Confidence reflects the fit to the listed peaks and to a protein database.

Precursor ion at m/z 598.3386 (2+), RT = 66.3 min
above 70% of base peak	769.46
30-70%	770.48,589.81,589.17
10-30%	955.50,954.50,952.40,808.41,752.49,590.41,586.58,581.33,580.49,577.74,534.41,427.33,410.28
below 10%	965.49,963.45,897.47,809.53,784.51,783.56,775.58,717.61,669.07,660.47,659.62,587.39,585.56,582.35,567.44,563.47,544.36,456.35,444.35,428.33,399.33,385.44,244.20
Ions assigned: 244.20 = y2 +PK | 444.35 = y4 +SL | 769.46 = y7 +PEV | 385.44 = y7++ | 897.47 = y8 +Q | 954.50 = y9 +G | 534.41 = y10++ +I | 427.33 = b5 | 752.49 = b8 +PEV | 952.40 = b10 +SL | 410.28 = b5-NH3 | 399.33 = a5 | 589.17 = prec-H2O++ | 428.33 = b5 iso1 | 770.48 = y7 iso1 | 955.50 = y9 iso1
Hits:
#1 AGIGQPEVSLPK (prob. 99%)
Monoisotopic mass: 1194.6608 Da | Error: +1.5 ppm | Cleavages seen: 6 of 11 | Measured neutral mass: 1194.663 Da | Order not fixed by the main ion series: A1-G2, P6-V8, S9-L10, P11-K12

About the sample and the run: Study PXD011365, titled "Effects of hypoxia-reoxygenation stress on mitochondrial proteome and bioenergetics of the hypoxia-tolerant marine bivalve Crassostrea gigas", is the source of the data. The sample was prepared from Magallana gigas. The sample: material: gill mitochondria; extract: phosphoprotein-enriched mitochondrial proteins. Peptides were produced with trypsin as the protease. Acquired with CID fragmentation. Expect fragment mass errors of up to 0.5 m/z.